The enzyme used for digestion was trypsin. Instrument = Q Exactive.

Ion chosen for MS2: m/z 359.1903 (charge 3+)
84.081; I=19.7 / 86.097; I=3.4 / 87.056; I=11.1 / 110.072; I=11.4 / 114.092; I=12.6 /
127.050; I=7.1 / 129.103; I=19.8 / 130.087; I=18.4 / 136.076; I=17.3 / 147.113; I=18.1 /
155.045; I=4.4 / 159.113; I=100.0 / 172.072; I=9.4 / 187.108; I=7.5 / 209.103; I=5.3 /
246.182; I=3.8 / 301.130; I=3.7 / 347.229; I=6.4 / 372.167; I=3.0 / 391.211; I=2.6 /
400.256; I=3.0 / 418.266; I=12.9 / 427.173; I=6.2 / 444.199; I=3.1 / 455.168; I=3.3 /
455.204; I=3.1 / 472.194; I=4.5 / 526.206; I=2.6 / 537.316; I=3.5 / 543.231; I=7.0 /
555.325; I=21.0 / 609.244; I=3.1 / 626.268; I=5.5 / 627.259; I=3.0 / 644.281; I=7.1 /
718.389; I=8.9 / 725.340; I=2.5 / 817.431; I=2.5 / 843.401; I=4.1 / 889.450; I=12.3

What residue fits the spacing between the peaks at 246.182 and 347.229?
The two peaks differ by 101.047; this matches threonine (T), residue mass 101.048.

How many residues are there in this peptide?
10 residues long.

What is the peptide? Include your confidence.
SVGNYHATVK
Probability correct: 0.99
Alternative assignments: none

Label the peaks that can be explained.
159.113 -> a2 | 555.325 -> y5 | 129.103 -> y1-H2O | 84.081 -> immonium K-NH3 | 130.087 -> y1-NH3 | 147.113 -> y1 | 136.076 -> immonium Y | 418.266 -> y4 | 889.450 -> y8 | 110.072 -> immonium H | 87.056 -> immonium N | 172.072 -> int(GN) | 718.389 -> y6 | 187.108 -> b2 | 347.229 -> y3 | 209.103 -> int(HA) | 472.194 -> int(GNYH) | 246.182 -> y2 | 301.130 -> int(YH) | 537.316 -> y5-H2O | 372.167 -> int(YHA) | 400.256 -> y4-H2O

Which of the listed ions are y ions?
y1, y2, y3, y4, y5, y6 and y8.

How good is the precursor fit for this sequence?
The expected m/z is 359.1892, making the error +3.0 ppm.

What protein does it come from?
Large ribosomal subunit protein bL9 (rplI, A0A0B7GV99, Treponema phagedenis), residues 123 to 132.

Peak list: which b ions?
b2.